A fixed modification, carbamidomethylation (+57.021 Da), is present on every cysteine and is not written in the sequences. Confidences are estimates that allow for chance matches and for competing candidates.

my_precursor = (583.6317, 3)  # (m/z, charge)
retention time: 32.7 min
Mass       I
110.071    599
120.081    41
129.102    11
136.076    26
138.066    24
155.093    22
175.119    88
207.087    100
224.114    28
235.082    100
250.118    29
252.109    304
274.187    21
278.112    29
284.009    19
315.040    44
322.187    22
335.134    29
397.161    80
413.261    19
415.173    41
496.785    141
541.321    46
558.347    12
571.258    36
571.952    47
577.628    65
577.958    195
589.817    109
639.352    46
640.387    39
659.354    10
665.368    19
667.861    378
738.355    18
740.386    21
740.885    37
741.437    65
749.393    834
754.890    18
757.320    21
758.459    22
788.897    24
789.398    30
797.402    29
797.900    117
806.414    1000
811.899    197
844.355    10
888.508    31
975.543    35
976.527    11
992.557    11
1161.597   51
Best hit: HNYGVGESFTVQRRV
ID confidence: 0.99
PTMs: none | Elemental formula: C76H117N25O23 | Calculated monoisotopic mass: 1747.8754 Da | Intensity explained: 87%
Fragment matches:
110.071  immonium H
120.081  immonium F
136.076  immonium Y
224.114  a2+
235.082  b2-NH3+
250.118  internal NY-CO
252.109  b2+
274.187  y2+
278.112  internal NY
335.134  internal NYG
397.161  b3-H2O+
413.261  y3-NH3+
415.173  b3+
496.785  y8++
541.321  y4-NH3+
558.347  y4+
571.258  b5+
577.628  prec-H2O+++
577.958  prec-NH3+++
589.817  y10++
639.352  y11++
640.387  y5-NH3+
659.354  y12-NH3++
667.861  y12++
738.355  b13++
740.386  y13-H2O++
740.885  y13-NH3++
741.437  y6-NH3+
749.393  y13++
757.320  b7+
758.459  y6+
797.402  y14-H2O++
797.900  y14-NH3++
806.414  y14++
844.355  b8+
888.508  y7-NH3+
975.543  y8-NH3+
992.557  y8+
1161.597  y10-NH3+

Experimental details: Derived from Homo sapiens. Fragmentation type: HCD.